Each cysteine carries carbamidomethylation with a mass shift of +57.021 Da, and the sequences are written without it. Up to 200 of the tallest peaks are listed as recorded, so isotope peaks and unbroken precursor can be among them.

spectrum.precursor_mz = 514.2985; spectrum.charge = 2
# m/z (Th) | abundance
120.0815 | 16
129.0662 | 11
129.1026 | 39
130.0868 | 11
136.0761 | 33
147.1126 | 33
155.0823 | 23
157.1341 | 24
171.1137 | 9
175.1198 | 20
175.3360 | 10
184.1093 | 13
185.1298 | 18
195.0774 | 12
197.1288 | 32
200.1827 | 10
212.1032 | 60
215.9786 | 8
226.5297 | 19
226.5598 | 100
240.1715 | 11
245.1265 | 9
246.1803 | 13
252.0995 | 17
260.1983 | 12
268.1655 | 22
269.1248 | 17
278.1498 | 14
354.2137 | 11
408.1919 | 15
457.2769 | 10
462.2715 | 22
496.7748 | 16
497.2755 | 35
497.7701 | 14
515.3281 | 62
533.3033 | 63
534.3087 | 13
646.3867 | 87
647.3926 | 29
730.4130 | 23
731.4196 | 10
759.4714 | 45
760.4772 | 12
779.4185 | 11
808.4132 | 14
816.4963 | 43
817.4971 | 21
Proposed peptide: NPGILALSSR (confidence 0.99)
Formula: C44H78N14O14; Monoisotopic mass: 1026.5822 Da; Explained intensity: 50%; Backbone bonds with an ion: 7 of 9; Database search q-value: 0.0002
Peak annotations:
* 175.1198 = y1
* 462.2715 = y4
* 533.3033 = y5
* 646.3867 = y6
* 759.4714 = y7
* 816.4963 = y8
* 457.2769 = y9^2
* 212.1032 = b2
* 269.1248 = b3
* 245.1265 = y2-NH3
* 195.0774 = b2-NH3
* 252.0995 = b3-NH3
* 184.1093 = a2
* 155.0823 = internal PG
* 157.1341 = internal LA-CO
* 171.1137 = internal GI
* 185.1298 = internal LA
* 268.1655 = internal PGI
* 534.3087 = y5 M+1
* 647.3926 = y6 M+1
* 760.4772 = y7 M+1
* 817.4971 = y8 M+1

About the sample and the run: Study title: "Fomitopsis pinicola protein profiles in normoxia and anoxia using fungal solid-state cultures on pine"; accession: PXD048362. The sample comes from Fomitopsis pinicola. The peptides come from proteins digested with trypsin. For these measurements the instrument was Orbitrap Exploris 480.